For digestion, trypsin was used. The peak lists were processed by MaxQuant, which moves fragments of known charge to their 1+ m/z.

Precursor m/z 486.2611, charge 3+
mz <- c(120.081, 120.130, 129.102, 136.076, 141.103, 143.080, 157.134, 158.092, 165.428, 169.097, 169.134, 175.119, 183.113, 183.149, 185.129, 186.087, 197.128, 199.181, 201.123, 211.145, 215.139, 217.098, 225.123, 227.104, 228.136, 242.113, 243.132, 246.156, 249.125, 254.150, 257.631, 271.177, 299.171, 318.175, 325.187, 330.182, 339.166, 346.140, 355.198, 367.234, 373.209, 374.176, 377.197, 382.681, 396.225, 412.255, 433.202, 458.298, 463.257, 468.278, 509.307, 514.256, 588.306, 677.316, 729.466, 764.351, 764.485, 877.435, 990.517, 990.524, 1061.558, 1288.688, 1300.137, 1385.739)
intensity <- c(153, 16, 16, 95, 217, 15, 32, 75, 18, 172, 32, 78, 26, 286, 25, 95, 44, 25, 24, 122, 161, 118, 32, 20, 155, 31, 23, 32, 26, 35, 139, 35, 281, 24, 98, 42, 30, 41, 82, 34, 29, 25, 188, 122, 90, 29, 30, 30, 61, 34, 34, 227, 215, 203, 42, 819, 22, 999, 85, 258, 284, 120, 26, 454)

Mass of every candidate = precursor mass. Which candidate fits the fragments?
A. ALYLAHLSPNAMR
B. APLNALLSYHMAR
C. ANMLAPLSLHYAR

Candidate B, APLNALLSYHMAR. Totals of matched b and y ions: 4 for A, 17 for B and 5 for C.

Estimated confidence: 0.99
Peak labels: {"y7": 877.44, "y6": 764.35, "y12": 1385.74, "PL-CO internal": 183.15, "y9": 1061.56, "LNA internal": 299.17, "y4": 514.26, "a2": 141.10, "y10++": 588.31, "y5": 677.32, "y3": 377.20, "b2": 169.10, "LN internal": 228.14, "y4++": 257.63, "y6++": 382.68, "PL internal": 211.15, "y11": 1288.69, "PLN internal": 325.19, "NA internal": 186.09, "immonium Y": 136.08, "b4": 396.23, "y8": 990.52, "y1": 175.12, "y1-NH3": 158.09, "PLNAL internal": 509.31, "AL-CO internal": 157.13, "y2": 246.16, "y5++": 339.17, "LNAL internal": 412.26, "LS-H2O internal": 183.11, "AL internal": 185.13, "LS internal": 201.12}